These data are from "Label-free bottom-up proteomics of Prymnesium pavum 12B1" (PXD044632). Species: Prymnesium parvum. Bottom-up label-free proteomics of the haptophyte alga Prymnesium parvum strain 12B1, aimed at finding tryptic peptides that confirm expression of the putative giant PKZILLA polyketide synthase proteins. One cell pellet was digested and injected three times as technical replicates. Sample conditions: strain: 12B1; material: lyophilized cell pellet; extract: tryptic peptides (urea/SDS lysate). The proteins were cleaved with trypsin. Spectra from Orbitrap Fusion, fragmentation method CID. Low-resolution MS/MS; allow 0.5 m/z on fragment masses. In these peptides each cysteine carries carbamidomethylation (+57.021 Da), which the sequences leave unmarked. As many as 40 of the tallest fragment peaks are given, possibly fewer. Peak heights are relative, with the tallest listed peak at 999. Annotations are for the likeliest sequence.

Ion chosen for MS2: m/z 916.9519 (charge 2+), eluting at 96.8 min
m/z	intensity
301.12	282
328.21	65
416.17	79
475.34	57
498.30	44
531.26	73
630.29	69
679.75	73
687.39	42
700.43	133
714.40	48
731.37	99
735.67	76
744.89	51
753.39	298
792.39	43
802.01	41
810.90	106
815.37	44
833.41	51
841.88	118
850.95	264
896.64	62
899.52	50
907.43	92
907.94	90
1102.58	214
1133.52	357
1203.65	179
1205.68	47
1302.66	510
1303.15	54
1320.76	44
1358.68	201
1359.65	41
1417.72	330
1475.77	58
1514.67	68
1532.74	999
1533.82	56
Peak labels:
- y3, 301.12
- y4, 416.17
- y5, 531.26
- y6, 630.29
- y7, 731.37
- y11, 1133.52
- y13, 1358.68
- y13^2, 679.75
- y14^2, 753.39
- y15^2, 810.90
- b3, 328.21
- b4, 475.34
- b6, 700.43
- b10, 1102.58
- b11, 1203.65
- b12, 1302.66
- b13, 1417.72
- b14, 1532.74
- b15^2, 815.37
- b16^2, 850.95
- y7-NH3, 714.40
- y15-H2O^2, 802.01
- b14-H2O, 1514.67
- prec-H2O^2, 907.94
- y13 M+1, 1359.65
- b14 M+1, 1533.82
Match: VLDFPKPGTFTVDDPAN [99%]
PTMs: none | Calculated mass: 1831.8992 Da | Error: -5.4 ppm | Share of listed intensity explained: 85% | Cleavages seen: 11 of 16 | Organism: Prymnesium parvum